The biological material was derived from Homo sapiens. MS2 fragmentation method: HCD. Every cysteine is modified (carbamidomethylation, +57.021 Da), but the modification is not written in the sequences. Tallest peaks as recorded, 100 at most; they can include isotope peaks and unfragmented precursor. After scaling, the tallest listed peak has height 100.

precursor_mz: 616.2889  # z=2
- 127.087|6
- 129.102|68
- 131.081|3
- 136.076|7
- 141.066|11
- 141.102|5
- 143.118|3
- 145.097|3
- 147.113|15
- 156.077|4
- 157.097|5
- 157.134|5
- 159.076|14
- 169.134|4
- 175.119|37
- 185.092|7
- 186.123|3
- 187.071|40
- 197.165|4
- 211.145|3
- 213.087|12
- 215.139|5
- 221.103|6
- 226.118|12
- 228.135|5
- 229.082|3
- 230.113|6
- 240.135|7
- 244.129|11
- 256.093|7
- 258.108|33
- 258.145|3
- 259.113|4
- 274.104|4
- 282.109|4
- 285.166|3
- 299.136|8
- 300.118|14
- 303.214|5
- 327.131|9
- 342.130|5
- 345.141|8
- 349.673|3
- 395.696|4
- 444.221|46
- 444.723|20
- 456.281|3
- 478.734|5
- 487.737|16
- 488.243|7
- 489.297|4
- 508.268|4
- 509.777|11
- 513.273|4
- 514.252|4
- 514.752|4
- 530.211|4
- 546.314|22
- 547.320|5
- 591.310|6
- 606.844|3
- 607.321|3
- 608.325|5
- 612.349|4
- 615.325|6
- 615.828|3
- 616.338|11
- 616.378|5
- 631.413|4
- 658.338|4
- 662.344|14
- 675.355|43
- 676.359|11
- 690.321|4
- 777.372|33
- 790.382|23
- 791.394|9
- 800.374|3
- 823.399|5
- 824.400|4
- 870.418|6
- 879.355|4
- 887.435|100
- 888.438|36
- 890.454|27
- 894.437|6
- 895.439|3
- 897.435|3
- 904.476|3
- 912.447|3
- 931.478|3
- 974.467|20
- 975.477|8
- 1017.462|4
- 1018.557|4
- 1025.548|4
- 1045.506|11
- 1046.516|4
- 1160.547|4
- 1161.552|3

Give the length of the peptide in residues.
11 amino acid residues.

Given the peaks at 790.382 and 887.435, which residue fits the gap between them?
The gap is 97.053, which matches proline (P), residue mass 97.053.

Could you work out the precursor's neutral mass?
1230.563 Da, calculated as (m/z − 1.00728) × 2.

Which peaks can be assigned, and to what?
157.097: internal SP-CO; 159.076: a2; 175.119: y1; 185.092: internal SP; 187.071: b2; 213.087: internal PD; 230.113: a3; 256.093: internal DAS-H2O; 258.108: b3; 259.113: b3 isotope; 274.104: internal DAS; 282.109: internal SPD-H2O; 300.118: internal SPD; 303.214: y2; 327.131: b4-H2O; 342.130: internal PDE; 345.141: b4; 395.696: y6++; 444.221: y7++; 444.723: y7++ isotope; 478.734: y8-H2O++; 487.737: y8++; 488.243: y8++ isotope; 489.297: y3; 514.252: y9-H2O++; 514.752: y9-H2O++ isotope; 546.314: y4; 547.320: y4 isotope; 675.355: y5; 676.359: y5 isotope; 790.382: y6; 887.435: y7; 888.438: y7 isotope; 974.467: y8; 975.477: y8 isotope; 1045.506: y9; 1046.516: y9 isotope

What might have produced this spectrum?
{"ADASPDEGWKR": "99%"}

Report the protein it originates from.
Titin (TTN, Q8WZ42), residues 19467 to 19477.

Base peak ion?
The peak at m/z 887.435 comes from y7, that is, the last 7 residues (PDEGWKR), charge 1+.

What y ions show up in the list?
y1, y2, y3, y4, y5, y6, y7, y8 and y9.